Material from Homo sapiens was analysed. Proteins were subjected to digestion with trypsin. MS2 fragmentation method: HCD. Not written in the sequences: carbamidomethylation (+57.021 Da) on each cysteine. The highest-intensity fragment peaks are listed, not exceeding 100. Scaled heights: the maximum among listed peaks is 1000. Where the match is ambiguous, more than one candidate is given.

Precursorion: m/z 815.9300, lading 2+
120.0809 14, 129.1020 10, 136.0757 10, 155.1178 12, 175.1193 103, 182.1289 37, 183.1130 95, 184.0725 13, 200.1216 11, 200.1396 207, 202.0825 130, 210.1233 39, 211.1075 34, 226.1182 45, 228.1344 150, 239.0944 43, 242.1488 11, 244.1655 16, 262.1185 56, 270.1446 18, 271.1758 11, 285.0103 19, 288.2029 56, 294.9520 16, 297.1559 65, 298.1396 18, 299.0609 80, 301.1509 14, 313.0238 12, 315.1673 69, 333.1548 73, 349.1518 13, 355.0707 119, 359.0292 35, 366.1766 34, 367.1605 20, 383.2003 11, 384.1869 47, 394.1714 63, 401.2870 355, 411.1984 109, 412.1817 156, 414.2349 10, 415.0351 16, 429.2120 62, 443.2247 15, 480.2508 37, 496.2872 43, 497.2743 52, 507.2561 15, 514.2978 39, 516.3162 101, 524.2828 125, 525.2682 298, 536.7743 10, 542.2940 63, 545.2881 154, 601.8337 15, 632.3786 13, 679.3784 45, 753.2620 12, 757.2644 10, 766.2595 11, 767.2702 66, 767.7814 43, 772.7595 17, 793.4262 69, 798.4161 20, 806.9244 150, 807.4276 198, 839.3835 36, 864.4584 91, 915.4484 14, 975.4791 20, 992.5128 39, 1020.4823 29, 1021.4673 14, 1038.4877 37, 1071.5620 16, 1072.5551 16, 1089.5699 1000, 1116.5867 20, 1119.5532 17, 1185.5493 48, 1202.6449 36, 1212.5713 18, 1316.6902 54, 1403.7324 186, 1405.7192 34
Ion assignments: y1+ = 175.12; y2+ = 288.20; y3+ = 401.29; y4+ = 516.32; y5+ = 679.38; y6+ = 793.43; y7+ = 864.46; y8+ = 992.51; y9+ = 1089.57; y9++ = 545.29; y10+ = 1202.64; y10++ = 601.83; y11+ = 1316.69; y12+ = 1403.73; b2+ = 228.13; b3+ = 315.17; b4+ = 429.21; b5+ = 542.29; y2-NH3+ = 271.18; y8-NH3+ = 975.48; y9-NH3+ = 1072.56; y9-NH3++ = 536.77; b2-H2O+ = 210.12; b2-NH3+ = 211.11; b3-H2O+ = 297.16; b3-NH3+ = 298.14; b4-H2O+ = 411.20; b4-NH3+ = 412.18; b5-H2O+ = 524.28; b5-NH3+ = 525.27; b11-H2O+ = 1212.57; a2+ = 200.14; a5+ = 514.30; precursor-H2O++ = 806.92; precursor-NH3++ = 807.43; int. SN-H2O = 184.07; int. SN = 202.08; int. PQ = 226.12; int. VSN = 301.15; int. ANY = 349.15; int. VSNL = 414.23; Imm-Y = 136.08
Likeliest peptide: QVSNLPQANYN[Deamidated]LLR - almost certain
Modified residues: deamidation on N11 | Monoisotopic mass: 1629.8475 Da | Matched intensity: 75% | Backbone bonds with an ion: 12 of 13 | Source protein: Rho GTPase-activating protein 22 (ARHGAP22, Q7Z5H3) | Protein's organism: Homo sapiens | Order not shown by the fragments: Q1-V2